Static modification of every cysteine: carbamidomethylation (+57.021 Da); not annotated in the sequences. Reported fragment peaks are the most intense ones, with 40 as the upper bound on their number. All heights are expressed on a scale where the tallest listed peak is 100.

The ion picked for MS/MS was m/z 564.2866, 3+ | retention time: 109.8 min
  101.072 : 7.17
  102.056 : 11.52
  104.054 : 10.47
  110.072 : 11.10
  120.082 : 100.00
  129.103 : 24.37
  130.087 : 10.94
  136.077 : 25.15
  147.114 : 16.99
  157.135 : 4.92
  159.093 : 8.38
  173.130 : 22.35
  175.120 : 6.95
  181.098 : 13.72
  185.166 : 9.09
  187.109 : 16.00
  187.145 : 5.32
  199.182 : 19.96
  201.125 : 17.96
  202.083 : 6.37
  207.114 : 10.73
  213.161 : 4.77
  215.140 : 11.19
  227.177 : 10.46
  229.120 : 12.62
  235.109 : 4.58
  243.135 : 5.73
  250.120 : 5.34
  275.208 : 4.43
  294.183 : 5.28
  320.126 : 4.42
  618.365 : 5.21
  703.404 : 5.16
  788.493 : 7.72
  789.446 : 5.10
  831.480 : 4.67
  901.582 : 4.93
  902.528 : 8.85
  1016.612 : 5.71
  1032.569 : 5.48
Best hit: FSNYFSEIDEAIKK
Match probability: 90%
PTMs: none
Molecular formula: C78H115N17O25
Monoisotopic mass: 1689.8250 Da
Share of listed intensity explained: 46%
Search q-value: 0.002
Protein's organism: Candida albicans
Order taken from the database: F1-S2, N3-F5, S6-I8, D9-I12
Marked peaks:
102.056 imm E
120.082 imm F
129.103 y1-H2O
130.087 y1-NH3
136.077 imm Y
147.114 y1
207.114 a2
235.109 b2
275.208 y2
703.404 y6
1032.569 y9

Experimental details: Organism(s): Candida albicans. The sample: material: isolated mitochondria; extract: FASP trypsin digest. Cleavage enzyme: trypsin. The instrument was LTQ Orbitrap Elite, and the fragmentation method was HCD.